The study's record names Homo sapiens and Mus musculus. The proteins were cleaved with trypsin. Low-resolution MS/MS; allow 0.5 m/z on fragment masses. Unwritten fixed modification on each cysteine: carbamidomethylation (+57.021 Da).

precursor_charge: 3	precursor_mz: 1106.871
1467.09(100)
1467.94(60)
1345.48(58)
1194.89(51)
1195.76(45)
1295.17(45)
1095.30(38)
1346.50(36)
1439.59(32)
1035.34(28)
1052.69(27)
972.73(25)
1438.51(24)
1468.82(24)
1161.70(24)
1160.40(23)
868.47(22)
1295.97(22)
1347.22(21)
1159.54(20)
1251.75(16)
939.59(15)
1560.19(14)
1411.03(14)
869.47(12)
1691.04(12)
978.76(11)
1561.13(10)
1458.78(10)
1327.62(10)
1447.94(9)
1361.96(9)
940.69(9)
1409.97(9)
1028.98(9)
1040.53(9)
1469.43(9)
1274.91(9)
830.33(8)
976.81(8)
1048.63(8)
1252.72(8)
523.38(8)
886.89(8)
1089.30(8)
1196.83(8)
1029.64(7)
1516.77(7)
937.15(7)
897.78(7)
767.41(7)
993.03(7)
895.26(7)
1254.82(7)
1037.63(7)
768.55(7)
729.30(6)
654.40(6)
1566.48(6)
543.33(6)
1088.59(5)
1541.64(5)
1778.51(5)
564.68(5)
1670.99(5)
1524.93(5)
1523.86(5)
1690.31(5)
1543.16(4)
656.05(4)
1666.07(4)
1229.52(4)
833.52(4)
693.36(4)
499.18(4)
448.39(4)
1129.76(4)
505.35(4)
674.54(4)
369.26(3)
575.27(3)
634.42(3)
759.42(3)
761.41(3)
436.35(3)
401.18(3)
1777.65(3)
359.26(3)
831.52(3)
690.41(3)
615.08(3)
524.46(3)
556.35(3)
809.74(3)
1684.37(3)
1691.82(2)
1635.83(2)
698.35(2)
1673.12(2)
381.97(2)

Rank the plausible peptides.
1. LSSVGGETSLAEMIATLSDACEREFGFLATR | 0.99

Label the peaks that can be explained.
369.26 -> b4-H2O; 693.36 -> y11^2; 937.15 -> y16^2; 972.73 -> y17^2; 1028.98 -> y18^2; 1040.53 -> y29^3; 1159.54 -> y20^2; 1194.89 -> y21^2; 1254.82 -> b24^2; 1345.48 -> y24^2; 1409.97 -> y25^2; 1438.51 -> y26^2; 1439.59 -> y12-NH3; 1467.09 -> y27^2; 1560.19 -> y29^2

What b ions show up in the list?
b24.